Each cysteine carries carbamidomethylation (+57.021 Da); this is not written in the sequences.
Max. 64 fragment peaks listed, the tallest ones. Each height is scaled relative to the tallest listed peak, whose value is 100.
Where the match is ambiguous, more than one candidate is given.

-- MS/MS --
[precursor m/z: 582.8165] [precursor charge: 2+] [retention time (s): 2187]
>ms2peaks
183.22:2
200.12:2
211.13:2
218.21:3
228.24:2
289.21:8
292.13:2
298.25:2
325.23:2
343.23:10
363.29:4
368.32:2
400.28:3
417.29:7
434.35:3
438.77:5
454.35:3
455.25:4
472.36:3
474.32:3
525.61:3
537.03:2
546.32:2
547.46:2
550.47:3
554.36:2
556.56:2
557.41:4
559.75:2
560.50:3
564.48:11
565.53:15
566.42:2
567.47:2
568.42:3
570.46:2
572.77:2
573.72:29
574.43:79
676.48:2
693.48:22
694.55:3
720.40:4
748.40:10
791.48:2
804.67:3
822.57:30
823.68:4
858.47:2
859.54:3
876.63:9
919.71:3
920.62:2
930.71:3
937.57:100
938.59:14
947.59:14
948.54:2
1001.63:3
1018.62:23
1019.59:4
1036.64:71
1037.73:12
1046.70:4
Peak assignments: 218.21 [y2 +AK] | 289.21 [y3 +A] | 417.29 [y4 +Q] | 693.48 [y6 +LY] | 822.57 [y7 +E] | 937.57 [y8 +D] | 1036.64 [y9 +V] | 228.24 [b2 +KV] | 343.23 [b3 +D] | 472.36 [b4 +E] | 748.40 [b6 +LY] | 876.63 [b7 +Q] | 947.59 [b8 +A] | 1018.62 [b9 +A] | 400.28 [y4-NH3] | 676.48 [y6-NH3] | 325.23 [b3-H2O] | 454.35 [b4-H2O] | 455.25 [b4-NH3] | 567.47 [b5-H2O] | 568.42 [b5-NH3] | 858.47 [b7-H2O] | 859.54 [b7-NH3] | 1001.63 [b9-NH3] | 557.41 [a5] | 573.72 [parent-H2O²⁺] | 694.55 [y6 M+1] | 823.68 [y7 M+1] | 938.59 [y8 M+1] | 948.54 [b8 M+1] | 1037.73 [y9 M+1]
Best match: KVDELYQAAK
Confidence: 99%
Close rivals: none in contention
Modifications: none
Molecular formula: C52H85N13O17
Error: -0.2 ppm
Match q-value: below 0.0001
Organism: Staphylococcus aureus

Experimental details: Source species: Staphylococcus aureus subsp. aureus str. Newman. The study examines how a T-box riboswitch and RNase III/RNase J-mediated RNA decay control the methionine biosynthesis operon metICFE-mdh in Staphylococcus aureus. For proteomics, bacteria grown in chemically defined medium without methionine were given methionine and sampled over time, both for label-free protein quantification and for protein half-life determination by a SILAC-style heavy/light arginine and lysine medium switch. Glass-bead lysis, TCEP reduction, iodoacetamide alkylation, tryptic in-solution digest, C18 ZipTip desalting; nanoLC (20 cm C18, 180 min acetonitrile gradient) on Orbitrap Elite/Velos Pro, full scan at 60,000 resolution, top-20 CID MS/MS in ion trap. Proteins were cut into peptides with trypsin. Peptide fragmentation: CID. Fragment m/z values are accurate only to about 0.5.